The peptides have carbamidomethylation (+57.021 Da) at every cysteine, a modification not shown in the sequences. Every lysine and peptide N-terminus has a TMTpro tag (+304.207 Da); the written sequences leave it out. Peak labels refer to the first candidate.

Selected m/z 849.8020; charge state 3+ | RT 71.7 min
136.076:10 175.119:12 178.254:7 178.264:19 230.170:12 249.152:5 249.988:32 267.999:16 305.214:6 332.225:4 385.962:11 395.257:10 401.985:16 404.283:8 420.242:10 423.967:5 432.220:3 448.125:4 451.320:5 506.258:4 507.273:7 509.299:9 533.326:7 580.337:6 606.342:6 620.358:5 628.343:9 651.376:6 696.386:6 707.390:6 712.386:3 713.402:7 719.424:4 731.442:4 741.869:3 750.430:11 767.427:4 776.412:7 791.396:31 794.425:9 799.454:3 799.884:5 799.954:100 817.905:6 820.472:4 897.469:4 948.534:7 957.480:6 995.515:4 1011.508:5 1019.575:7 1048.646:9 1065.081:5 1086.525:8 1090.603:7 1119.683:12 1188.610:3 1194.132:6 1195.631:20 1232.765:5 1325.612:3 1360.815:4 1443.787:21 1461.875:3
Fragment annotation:
1119.683 y7
175.119 y1
420.242 b1
136.076 Imm-Y
794.425 b5
1048.646 y6
1086.525 b7
507.273 b2
776.412 b5-H2O
707.390 b4
957.480 b6
305.214 tag ion
620.358 b3
1232.765 y8
731.442 y10++
1360.815 y9
1461.875 y10
432.220 y3
Match: DSISSYETQIAALKQER - high, 99%
Modified residues: only the fixed ones
Theoretical neutral mass: 2546.3837 Da
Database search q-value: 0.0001
Protein: Rab GTPase-binding effector protein 2 (Rabep2, Q91WG2)
Location: 79-95
Order not shown by the fragments: A12-K14, Q15-E16
Probable co-eluting peptide: DLYANNVLSGGTTM[Oxidation]YPGIADR (3+), giving b2 533.326, y6 628.343, b3 696.386, b4 767.427, b6 995.515

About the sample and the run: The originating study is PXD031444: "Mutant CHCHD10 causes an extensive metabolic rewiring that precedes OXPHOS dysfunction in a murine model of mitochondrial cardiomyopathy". Source organism: Mus musculus. The peptides come from proteins digested with trypsin. Fragment spectra were generated by HCD and measured on Orbitrap Fusion Lumos.